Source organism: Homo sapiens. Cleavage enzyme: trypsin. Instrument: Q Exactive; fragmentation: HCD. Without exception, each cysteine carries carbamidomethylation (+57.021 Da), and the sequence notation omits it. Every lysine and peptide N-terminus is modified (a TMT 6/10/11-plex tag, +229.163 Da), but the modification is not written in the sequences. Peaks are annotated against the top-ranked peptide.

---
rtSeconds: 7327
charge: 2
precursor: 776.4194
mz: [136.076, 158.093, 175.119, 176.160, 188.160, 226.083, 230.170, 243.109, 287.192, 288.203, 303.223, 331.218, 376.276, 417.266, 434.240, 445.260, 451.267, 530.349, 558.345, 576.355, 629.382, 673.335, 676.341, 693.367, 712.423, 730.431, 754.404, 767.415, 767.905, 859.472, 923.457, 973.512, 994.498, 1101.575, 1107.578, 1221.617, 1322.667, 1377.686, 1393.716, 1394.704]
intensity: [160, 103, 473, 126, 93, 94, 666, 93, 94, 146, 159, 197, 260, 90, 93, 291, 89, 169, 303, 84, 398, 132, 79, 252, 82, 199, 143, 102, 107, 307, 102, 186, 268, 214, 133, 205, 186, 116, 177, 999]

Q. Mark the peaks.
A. 136.076 = immonium Y, 158.093 = y1-NH3, 175.119 = y1, 230.170 = whole tag, 243.109 = int. NQ, 288.203 = y2, 303.223 = a1, 331.218 = b1, 417.266 = a2, 434.240 = y3-NH3, 445.260 = b2, 451.267 = y3, 530.349 = a3, 558.345 = b3, 629.382 = b4, 676.341 = y5-NH3, 693.367 = y5, 712.423 = b5-H2O, 730.431 = b5, 767.415 = parent-H2O++, 767.905 = parent-NH3++, 859.472 = b6, 923.457 = y7, 973.512 = b7, 994.498 = y8, 1101.575 = b8, 1107.578 = y9, 1221.617 = y10

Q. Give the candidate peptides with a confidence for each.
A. TNLATENQYLR
Certainty: very high, 99%

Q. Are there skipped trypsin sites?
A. No, none.

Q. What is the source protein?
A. Cell cycle progression protein 1 (CCPG1, Q9ULG6), residues 301 to 311.

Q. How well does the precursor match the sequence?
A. Compared with the calculated m/z (776.4201), the error amounts to -0.8 ppm.